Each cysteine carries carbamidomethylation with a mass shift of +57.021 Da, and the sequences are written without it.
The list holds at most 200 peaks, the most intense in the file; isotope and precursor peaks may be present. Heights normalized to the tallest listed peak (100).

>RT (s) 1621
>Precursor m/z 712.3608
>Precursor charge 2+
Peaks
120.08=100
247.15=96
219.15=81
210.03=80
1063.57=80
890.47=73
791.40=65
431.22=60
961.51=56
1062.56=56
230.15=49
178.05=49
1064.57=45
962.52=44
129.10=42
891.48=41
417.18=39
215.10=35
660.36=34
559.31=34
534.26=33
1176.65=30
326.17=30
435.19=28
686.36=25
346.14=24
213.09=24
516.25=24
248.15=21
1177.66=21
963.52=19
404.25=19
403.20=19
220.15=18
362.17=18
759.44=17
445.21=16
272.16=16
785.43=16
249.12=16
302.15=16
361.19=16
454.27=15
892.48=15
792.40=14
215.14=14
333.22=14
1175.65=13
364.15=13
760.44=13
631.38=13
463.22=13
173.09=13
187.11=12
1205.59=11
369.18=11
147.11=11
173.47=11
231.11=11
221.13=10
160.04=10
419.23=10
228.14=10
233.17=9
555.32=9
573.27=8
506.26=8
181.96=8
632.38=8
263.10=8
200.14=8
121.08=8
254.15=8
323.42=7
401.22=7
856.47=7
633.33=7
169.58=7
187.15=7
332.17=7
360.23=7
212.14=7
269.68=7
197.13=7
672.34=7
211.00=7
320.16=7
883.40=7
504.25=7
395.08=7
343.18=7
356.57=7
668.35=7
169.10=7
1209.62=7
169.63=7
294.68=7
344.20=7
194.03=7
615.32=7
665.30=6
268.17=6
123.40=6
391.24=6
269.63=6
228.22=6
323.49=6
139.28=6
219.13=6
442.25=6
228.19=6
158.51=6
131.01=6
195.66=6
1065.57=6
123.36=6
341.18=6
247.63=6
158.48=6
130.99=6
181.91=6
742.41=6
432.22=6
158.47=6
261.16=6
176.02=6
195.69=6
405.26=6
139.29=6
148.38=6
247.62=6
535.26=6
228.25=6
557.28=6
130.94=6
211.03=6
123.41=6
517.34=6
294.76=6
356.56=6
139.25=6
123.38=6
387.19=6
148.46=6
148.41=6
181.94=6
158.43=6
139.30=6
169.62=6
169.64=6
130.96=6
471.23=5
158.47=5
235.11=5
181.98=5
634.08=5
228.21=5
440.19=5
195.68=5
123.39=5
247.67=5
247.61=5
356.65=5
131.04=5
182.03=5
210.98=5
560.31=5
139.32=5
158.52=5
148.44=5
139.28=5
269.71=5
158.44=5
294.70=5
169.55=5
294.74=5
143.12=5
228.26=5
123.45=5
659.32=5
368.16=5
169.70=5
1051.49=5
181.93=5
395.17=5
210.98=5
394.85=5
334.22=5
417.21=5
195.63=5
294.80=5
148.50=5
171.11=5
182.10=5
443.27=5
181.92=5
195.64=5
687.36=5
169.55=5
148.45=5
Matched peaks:
219.13 y2
431.22 y4
559.31 y5
660.36 y6
791.40 y7
890.47 y8
961.51 y9
1062.56 y10
1209.62 y11
215.10 b2
362.17 b3
463.22 b4
534.26 b5
633.33 b6
1205.59 b11
445.21 b4-H2O
516.25 b5-H2O
615.32 b6-H2O
187.11 a2
506.26 a5
254.15 int(TAV-H2O)
272.16 int(TAV)
302.15 int(FTA-H2O)
320.16 int(FTA)
326.17 int(PDI)
332.17 int(VMT)
341.18 int(KPD)
343.18 int(MTK-H2O)
346.14 int(DFT-H2O)
361.19 int(MTK)
364.15 int(DFT)
403.20 int(TAVM)
419.23 int(FTAV)
435.19 int(DFTA)
454.27 int(KPDI)
120.08 imm. F
121.08 imm. F isotope
432.22 y4 isotope
535.26 b5 isotope
560.31 y5 isotope
792.40 y7 isotope
891.48 y8 isotope
892.48 y8 2nd isotope
962.52 y9 isotope
963.52 y9 2nd isotope
Best hit: VDFTAVMTKPDIS (almost certain)
Modified residues: none | Elemental formula: C63H102N14O21S | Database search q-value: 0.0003 | From protein: Putative superoxide reductase (KsCSTR_48350, Q1PVQ5) | Residues: 74-86 | Organism: Kuenenia stuttgartiensis | Precursor neutral mass: 1422.707 Da | Peptide ends: one end was not made by the enzyme

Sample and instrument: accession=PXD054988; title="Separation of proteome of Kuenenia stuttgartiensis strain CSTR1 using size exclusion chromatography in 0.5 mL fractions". Sampled organism(s): Candidatus Kuenenia stuttgartensis. Recorded for this sample: run type: fraction series; strain: CSTR1; material: cell extract; extract: size exclusion fraction F17 (0.5 mL); fraction: F17. Proteins were subjected to digestion with trypsin. Instrument: Orbitrap Fusion; fragmentation: HCD.